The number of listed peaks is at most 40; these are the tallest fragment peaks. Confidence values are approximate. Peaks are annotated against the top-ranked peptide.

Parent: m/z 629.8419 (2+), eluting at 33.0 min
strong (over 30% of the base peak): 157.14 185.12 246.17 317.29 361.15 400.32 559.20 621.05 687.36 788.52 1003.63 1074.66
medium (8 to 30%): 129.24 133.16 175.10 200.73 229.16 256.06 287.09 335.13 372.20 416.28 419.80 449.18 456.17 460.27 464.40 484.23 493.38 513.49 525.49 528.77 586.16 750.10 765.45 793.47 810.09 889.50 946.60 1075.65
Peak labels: a(2) or y(1)-18 = 157.14; b(2) = 185.12; y(2) = 246.17; y(11) = 1074.66; y(5) = 559.20; y(7) = 788.52; y(6) = 687.36; y(10) = 1003.63; y(3) = 361.15; precursor-18^2 = 621.05; y(4) = 460.27; y(11) M+1 = 1075.65; y(9) = 946.60; y(10)-18^2 = 493.38; y(1) = 175.10; y(8) = 889.50; b(3) = 256.06; y(2)-17 = 229.16
Putative IDs:
  ALAGGTTQVVDAR (high, 99%)
PTMs: none | Elemental formula: C52H91N17O19 | Calculated monoisotopic mass: 1257.6677 Da | Cleavages seen: 11 of 12 | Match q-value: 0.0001 | Protein: 3-mercaptopyruvate sulfurtransferase (Mchl_2791, B7KPP4) | Residues: 163-175 | Species: Methylorubrum extorquens | Neutral mass: 1257.669 Da | Order not shown by the fragments: A1-L2

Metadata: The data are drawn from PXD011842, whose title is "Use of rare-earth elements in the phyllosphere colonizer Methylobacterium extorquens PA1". The sample material stems from Methylorubrum extorquens PA1. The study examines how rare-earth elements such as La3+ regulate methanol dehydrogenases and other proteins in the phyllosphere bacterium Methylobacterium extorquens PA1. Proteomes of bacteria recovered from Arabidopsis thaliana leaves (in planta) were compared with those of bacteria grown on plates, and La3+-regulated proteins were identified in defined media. Sample details: strain: PA1; material: bacterial cells; setting: in planta (Arabidopsis thaliana phyllosphere). Proteins were subjected to digestion with trypsin. Instrument and fragmentation method: Orbitrap Fusion, HCD. Fragment masses are of low resolution, good to about 0.5 m/z.